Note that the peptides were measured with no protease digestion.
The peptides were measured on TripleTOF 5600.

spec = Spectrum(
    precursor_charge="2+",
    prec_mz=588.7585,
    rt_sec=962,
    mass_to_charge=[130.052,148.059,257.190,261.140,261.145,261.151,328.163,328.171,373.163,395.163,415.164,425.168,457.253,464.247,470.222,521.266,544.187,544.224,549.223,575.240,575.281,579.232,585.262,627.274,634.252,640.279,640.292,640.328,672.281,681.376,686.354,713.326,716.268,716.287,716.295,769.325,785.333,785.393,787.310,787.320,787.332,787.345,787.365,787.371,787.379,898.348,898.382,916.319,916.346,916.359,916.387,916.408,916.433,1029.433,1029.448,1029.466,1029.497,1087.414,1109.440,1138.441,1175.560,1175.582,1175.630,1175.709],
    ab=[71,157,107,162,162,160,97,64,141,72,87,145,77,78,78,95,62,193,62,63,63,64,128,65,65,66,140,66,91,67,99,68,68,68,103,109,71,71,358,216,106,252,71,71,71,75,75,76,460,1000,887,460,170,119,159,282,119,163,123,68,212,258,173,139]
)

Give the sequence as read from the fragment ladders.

Neutral mass 1175.502 Da (precursor m/z 588.7585, 2+).

b fragments, read from the N-terminus, starting with one proton (1.007):
b1 130.052: +129.045 = tentatively E
b3 373.163: +243.111 = maybe D + K, or G + W; order not shown
b4 470.222: +97.059 = P
b5 585.262: +115.040 = D
b6 716.295: +131.033 = M
b7 787.332: +71.037 = A
b8 916.359: +129.027 = E
b9 1029.448: +113.089 = L/I
Delta mass, final b ion to full peptide (MH+ minus water): 129.05 = E

These steps get as far as (129.045 Da)(243.111 Da)PDMAELE, leaving the gaps open. I and L are not distinguished.

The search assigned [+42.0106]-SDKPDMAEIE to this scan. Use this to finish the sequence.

The gap of 129.045 is [+42.0106]-S, calculated 129.043.
The gap of 243.111 is DK, calculated 243.122.
The peptide's calculated mass is 1175.502 Da.

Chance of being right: 0.95
Assigned peaks:
130.052,b_1
148.059,y_1
261.145,y_2
373.163,b_3
415.164,PDMA internal
470.222,b_4
585.262,b_5
716.295,b_6
769.325,b_7-H2O
787.332,b_7
898.348,b_8-H2O
916.359,b_8
1029.448,b_9